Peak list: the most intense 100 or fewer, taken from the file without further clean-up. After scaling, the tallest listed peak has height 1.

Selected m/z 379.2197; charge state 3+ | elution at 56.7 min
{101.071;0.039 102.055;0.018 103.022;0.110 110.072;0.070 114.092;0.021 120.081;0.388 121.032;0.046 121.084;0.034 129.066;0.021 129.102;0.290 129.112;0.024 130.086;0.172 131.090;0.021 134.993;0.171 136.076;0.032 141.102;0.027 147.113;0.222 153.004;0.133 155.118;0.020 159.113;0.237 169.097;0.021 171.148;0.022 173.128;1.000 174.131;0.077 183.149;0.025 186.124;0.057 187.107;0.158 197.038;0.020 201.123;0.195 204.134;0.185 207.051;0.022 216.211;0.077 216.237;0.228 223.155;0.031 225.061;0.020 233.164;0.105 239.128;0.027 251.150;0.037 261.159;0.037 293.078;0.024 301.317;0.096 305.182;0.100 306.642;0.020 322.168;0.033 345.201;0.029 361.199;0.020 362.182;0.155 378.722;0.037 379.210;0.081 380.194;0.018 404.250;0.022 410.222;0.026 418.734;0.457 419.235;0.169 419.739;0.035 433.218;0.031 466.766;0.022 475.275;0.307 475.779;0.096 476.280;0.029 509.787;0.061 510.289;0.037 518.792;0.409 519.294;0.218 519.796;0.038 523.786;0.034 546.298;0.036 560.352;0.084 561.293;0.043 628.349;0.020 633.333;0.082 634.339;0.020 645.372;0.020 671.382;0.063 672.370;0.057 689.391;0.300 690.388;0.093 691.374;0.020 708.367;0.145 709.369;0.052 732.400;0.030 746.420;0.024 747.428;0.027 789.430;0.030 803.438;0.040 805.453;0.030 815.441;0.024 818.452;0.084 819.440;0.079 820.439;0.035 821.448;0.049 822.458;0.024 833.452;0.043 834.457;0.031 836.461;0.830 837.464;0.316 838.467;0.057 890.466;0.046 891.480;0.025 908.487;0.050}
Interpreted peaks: 147.113 y1 +K, 204.134 y2 +G, 305.182 y3 +T, 404.250 y4 +V, 560.352 y5 +R, 689.391 y6 +E, 345.201 y6 2+, 836.461 y7 +F, 418.734 y7 2+, 475.275 y8 2+ +L, 518.792 y9 2+ +S, 187.107 b2 +VS, 732.400 b6, 466.766 b8 2+ +VT, 129.102 y1-H2O, 130.086 y1-NH3, 186.124 y2-H2O, 671.382 y6-H2O, 672.370 y6-NH3, 818.452 y7-H2O, 819.440 y7-NH3, 410.222 y7-NH3 2+, 509.787 y9-H2O 2+, 169.097 b2-H2O, 159.113 a2, 173.128 int SL-CO, 201.123 int SL, 233.164 int LF-CO, 261.159 int LF, 433.218 int FER, 102.055 E immonium, 120.081 F immonium, 129.112 R immonium, 121.084 F immonium isotope, 131.090 y1-NH3 isotope, 174.131 int SL-CO isotope, 419.235 y7 2+ isotope, 419.739 y7 2+ 2nd isotope, 475.779 y8 2+ isotope, 476.280 y8 2+ 2nd isotope, 510.289 y9-H2O 2+ isotope, 519.294 y9 2+ isotope, 519.796 y9 2+ 2nd isotope, 690.388 y6 isotope, 820.439 y7-NH3 isotope, 837.464 y7 isotope, 838.467 y7 2nd isotope
Leading candidate: VSLFERVTGK
Confidence in the match: almost certain, 99%
Modified residues: none
Formula: C51H86N14O15
Mass error: -2.1 ppm
Cleavages seen: 9 of 9
From protein: Rab11 family-interacting protein 2 (Rab11fip2, G3XA57)

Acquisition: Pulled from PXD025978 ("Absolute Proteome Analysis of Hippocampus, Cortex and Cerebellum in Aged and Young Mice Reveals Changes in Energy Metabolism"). This sample is of Mus musculus origin. Sample conditions: strain: C57BL/10J; extract: SDS lysate, MED FASP LysC and trypsin digest. Peptides were produced with trypsin as the protease. The fragmentation method was HCD, and the measurements were made on Q Exactive HF.